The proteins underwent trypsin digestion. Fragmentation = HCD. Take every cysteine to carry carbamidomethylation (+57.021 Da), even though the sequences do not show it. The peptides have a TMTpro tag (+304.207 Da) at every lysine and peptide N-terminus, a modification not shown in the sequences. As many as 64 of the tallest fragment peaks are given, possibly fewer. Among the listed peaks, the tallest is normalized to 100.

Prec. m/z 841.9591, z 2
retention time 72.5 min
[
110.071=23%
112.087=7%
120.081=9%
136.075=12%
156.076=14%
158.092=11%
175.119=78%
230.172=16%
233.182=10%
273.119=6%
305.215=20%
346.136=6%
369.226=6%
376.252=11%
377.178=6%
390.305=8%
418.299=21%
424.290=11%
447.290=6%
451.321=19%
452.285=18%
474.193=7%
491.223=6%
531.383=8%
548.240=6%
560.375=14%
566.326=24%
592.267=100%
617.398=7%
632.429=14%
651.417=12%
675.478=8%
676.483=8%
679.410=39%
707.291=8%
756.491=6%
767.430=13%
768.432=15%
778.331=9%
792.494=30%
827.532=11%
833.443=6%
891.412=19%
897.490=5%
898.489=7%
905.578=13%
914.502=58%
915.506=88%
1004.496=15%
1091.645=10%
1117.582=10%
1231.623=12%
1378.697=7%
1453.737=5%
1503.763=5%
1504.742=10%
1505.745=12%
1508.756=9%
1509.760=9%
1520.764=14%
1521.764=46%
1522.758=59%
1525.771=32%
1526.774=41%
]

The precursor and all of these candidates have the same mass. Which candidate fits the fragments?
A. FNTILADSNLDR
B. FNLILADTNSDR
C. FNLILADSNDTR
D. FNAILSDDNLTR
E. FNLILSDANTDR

FNLILADTNSDR, labeled B. The b and y ion matches total 5 for A, 16 for B, 14 for C, 5 for D and 11 for E.

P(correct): 0.99
Fragment ions: 592.267 -> y5, 175.119 -> y1, 679.410 -> b3, 792.494 -> b4, 566.326 -> b2, 305.215 -> cleaved tag, 891.412 -> y8, 452.285 -> b1, 1004.496 -> y9, 905.578 -> b5, 1231.623 -> y11, 651.417 -> a3, 424.290 -> a1, 158.092 -> y1-NH3, 1117.582 -> y10, 1091.645 -> b7, 120.081 -> F immonium, 778.331 -> y7, 707.291 -> y6, 112.087 -> R-NH3 immonium, 474.193 -> y4-NH3, 833.443 -> p-NH3^2+, 491.223 -> y4, 273.119 -> y2-NH3, 377.178 -> y3